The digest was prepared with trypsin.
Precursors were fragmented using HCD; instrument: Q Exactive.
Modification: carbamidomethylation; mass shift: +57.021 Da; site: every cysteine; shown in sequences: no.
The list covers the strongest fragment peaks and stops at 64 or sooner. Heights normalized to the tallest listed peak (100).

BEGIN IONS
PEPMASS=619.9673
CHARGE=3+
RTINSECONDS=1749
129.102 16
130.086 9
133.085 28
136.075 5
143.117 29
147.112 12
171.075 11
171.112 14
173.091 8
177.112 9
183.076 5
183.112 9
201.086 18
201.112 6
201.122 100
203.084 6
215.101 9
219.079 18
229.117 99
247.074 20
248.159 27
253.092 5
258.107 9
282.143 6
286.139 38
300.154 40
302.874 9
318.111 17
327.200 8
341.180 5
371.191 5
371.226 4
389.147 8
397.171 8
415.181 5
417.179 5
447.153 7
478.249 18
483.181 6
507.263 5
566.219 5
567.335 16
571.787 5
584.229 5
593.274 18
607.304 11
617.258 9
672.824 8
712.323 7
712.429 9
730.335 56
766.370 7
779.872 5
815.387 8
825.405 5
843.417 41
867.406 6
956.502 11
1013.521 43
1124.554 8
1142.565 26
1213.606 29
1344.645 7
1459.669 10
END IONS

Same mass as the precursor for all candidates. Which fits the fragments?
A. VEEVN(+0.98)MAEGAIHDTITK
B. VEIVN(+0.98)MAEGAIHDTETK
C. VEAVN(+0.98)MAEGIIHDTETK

Choose C, VEAVN(+0.98)MAEGIIHDTETK. b and y ion matches: 4 for A, 8 for B and 20 for C.

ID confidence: high, 99%
Fragment assignments: 147.112 = y1 +K, 248.159 = y2 +T, 478.249 = y4 +TE, 593.274 = y5 +D, 730.335 = y6 +H, 843.417 = y7 +I, 956.502 = y8 +I, 1013.521 = y9 +G, 507.263 = y9^2, 1142.565 = y10 +E, 571.787 = y10^2, 1213.606 = y11 +A, 607.304 = y11^2, 1344.645 = y12 +M, 672.824 = y12^2, 1459.669 = y13 +N(+0.98), 779.872 = y14^2 +V, 815.387 = y15^2 +A, 229.117 = b2 +VE, 300.154 = b3 +A, 129.102 = y1-18, 130.086 = y1-17, 712.323 = y6-18, 825.405 = y7-18, 1124.554 = y10-18, 282.143 = b3-18, 201.122 = a2, 143.117 = internal AV-28, 171.112 = internal AV, 173.091 = internal EA-28, 183.076 = internal EA-18, 201.086 = internal EA, 203.084 = internal MA, 215.101 = internal VN(+0.98), 219.079 = internal N(+0.98)M-28, 247.074 = internal N(+0.98)M, 253.092 = internal HD, 258.107 = internal AEG, 286.139 = internal AVN(+0.98), 318.111 = internal N(+0.98)MA, 371.191 = internal AEGI, 389.147 = internal MAEG, 415.181 = internal EAVN(+0.98), 417.179 = internal AVN(+0.98)M, 447.153 = internal N(+0.98)MAE, 483.181 = internal HDTE